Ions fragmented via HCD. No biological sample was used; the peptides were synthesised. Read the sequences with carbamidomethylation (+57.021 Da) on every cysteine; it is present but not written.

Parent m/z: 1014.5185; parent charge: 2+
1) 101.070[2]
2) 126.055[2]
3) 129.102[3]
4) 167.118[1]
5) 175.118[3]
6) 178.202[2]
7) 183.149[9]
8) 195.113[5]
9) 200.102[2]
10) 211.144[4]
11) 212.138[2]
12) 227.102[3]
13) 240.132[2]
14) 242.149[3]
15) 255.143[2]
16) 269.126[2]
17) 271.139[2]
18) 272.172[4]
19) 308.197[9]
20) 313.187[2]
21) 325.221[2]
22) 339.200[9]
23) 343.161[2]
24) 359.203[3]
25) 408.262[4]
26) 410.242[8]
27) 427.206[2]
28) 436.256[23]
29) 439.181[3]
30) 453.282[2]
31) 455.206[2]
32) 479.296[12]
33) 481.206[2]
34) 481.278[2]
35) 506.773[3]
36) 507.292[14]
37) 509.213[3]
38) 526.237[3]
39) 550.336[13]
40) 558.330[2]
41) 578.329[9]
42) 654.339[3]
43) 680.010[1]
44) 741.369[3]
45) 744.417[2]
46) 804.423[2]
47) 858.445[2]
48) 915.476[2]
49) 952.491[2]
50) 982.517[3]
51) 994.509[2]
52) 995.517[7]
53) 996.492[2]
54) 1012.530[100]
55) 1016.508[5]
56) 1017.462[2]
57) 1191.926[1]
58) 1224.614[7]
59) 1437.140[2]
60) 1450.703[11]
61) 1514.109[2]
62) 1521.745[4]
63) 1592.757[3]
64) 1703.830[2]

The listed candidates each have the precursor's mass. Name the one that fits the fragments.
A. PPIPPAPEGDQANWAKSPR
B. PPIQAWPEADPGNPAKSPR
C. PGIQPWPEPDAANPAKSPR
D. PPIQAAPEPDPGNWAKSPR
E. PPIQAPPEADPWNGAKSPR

Candidate D, PPIQAAPEPDPGNWAKSPR.

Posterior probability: 0.99
Peak annotations: {"101.070": "imm Q", "167.118": "a2", "175.118": "y1", "183.149": "internal PI-CO", "195.113": "b2", "200.102": "internal QA", "211.144": "internal PI", "227.102": "internal PE", "240.132": "internal AAP", "242.149": "internal IQ", "255.143": "y2-NH3", "269.126": "internal PGN", "271.139": "internal QAA", "272.172": "y2", "308.197": "b3", "313.187": "internal IQA", "339.200": "internal PIQ", "359.203": "y3", "408.262": "a4", "410.242": "internal PIQA", "436.256": "b4", "439.181": "internal PEPD", "455.206": "internal PGNW", "479.296": "a5", "481.206": "internal PDPGN", "481.278": "internal PIQAA", "506.773": "y9^2", "507.292": "b5", "526.237": "internal PGNWA", "550.336": "a6", "558.330": "y5", "578.329": "b6", "654.339": "internal PGNWAK", "744.417": "y6", "804.423": "b8", "858.445": "y7", "915.476": "y8", "994.509": "y9-H2O", "995.517": "y9-NH3", "1012.530": "y9", "1016.508": "b10", "1224.614": "y11", "1450.703": "y13", "1521.745": "y14", "1592.757": "y15", "1703.830": "y16-NH3"}